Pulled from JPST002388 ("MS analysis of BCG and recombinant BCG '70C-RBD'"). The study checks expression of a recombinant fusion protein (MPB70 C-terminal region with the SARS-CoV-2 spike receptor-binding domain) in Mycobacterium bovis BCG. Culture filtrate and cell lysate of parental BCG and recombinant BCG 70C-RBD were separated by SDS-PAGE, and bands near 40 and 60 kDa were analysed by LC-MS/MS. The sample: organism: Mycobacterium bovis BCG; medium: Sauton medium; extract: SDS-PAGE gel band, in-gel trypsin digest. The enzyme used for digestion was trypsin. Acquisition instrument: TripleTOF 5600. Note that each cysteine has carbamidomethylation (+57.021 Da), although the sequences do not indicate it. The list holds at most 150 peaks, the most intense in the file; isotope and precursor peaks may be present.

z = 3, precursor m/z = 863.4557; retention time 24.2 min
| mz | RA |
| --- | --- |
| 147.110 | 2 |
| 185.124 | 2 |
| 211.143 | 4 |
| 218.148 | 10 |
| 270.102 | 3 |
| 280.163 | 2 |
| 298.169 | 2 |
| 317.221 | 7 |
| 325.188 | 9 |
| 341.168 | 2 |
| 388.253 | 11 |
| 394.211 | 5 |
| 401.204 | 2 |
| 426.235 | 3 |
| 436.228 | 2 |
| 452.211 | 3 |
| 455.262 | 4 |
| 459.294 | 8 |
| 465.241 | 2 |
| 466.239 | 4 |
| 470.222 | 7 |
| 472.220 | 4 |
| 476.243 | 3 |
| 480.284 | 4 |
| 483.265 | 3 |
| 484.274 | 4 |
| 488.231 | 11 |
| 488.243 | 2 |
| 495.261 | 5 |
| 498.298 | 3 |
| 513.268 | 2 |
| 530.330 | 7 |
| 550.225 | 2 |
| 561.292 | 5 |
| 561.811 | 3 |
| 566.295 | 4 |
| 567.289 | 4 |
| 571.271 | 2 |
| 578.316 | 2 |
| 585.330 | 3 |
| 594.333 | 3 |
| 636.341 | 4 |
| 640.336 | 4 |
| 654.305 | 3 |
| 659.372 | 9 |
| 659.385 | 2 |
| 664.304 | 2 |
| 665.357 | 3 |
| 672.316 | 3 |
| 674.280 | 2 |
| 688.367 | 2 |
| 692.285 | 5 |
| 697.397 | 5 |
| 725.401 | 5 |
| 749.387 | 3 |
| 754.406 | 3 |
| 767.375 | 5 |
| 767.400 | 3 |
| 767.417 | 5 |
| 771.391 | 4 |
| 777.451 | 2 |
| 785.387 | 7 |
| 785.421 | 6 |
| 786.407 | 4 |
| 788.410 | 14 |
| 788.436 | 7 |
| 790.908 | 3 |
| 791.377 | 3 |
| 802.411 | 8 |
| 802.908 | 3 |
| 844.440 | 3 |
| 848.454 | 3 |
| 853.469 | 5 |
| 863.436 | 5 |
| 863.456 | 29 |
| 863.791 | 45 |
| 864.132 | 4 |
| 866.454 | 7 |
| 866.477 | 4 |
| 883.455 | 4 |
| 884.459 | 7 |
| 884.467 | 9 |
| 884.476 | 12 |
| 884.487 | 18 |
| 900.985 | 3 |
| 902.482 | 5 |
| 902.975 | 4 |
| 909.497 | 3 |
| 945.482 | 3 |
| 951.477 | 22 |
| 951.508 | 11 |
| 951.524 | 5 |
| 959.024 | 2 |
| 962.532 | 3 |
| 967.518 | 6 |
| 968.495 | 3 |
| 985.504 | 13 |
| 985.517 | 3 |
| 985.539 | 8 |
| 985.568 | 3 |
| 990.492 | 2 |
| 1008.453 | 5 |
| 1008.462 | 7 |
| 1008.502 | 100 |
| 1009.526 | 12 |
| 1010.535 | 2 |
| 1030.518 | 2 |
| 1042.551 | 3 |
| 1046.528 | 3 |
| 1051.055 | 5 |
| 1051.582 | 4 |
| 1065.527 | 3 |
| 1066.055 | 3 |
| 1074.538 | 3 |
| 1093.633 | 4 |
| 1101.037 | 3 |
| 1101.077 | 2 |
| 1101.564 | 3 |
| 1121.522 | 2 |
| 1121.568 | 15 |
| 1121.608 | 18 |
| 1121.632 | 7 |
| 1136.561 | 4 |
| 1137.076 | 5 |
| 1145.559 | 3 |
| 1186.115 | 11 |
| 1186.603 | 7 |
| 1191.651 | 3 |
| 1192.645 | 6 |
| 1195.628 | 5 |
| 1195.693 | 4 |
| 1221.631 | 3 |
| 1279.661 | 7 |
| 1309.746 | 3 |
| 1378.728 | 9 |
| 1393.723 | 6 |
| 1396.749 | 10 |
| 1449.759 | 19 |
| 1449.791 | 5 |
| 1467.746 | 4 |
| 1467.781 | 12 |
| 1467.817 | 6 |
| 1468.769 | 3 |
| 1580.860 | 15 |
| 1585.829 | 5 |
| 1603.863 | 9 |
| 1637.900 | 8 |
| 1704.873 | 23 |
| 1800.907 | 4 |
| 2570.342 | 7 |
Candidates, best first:
  LAESSPSIVTPLNSAIGYEEAAAVAK	0.99
Mods: none
Molecular formula: C114H186N28O40
Explained intensity: 56%
Fragment annotation:
147.110,y1
211.143,int PL
218.148,y2
317.221,y3
325.188,int PLN
388.253,y4
401.204,b4
426.235,int TPLN
459.294,y5
470.222,b5-H2O
476.243,y9²⁺
488.231,b5
530.330,y6
561.292,y11²⁺
640.336,y13²⁺
654.305,b7-H2O
659.372,y7
672.316,b7
767.400,b8-H2O
771.391,y8-NH3
788.410,y8
802.411,y16²⁺
802.908,y16²⁺ iso1
844.440,y17-NH3²⁺
863.456,precursor³⁺
863.791,precursor³⁺ iso1
864.132,precursor³⁺ iso2
866.454,b9-H2O
884.476,b9
902.482,y18²⁺
951.477,y9
959.024,y19²⁺
967.518,b10-H2O
985.517,b10
990.492,y10-H2O
1008.502,y10
1042.551,y21-NH3²⁺
1051.055,y21²⁺
1121.568,y11
1192.645,y12
1279.661,y13
1378.728,b14-H2O
1393.723,y14
1396.749,b14
1449.759,b15-H2O
1467.781,b15
1580.860,b16
1585.829,y16-H2O
1603.863,y16
1637.900,b17
1704.873,y17
1800.907,b18